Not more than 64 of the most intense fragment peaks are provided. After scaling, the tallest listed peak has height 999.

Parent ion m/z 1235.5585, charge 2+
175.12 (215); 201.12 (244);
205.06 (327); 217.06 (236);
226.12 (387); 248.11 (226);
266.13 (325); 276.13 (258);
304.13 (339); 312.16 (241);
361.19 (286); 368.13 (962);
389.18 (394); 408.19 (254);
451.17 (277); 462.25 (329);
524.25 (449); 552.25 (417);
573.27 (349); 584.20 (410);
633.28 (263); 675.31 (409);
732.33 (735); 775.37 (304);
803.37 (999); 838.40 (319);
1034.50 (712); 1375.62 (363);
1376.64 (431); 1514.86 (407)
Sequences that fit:
1. M[Oxidation]GYTDILAVDPDEPVHGAPFYF: moderate
Identified fragments: 205.06 is b2 | 226.12 is internal GAP | 266.13 is internal HGA | 304.13 is b3-CH4SO | 312.16 is internal VDP | 368.13 is b3 | 408.19 is internal PFY | 451.17 is b4-H2O | 462.25 is internal PVHGA | 573.27 is y4 | 584.20 is b5 | 633.28 is b6-CH4SO | 838.40 is y7 | 1034.50 is y9 | 1375.62 is y12

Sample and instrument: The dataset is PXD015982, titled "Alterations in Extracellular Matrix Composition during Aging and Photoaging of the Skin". The sample was prepared from Homo sapiens. Sample details: material: skin, hip. Enzyme: trypsin. Spectra were acquired on LTQ Orbitrap Velos.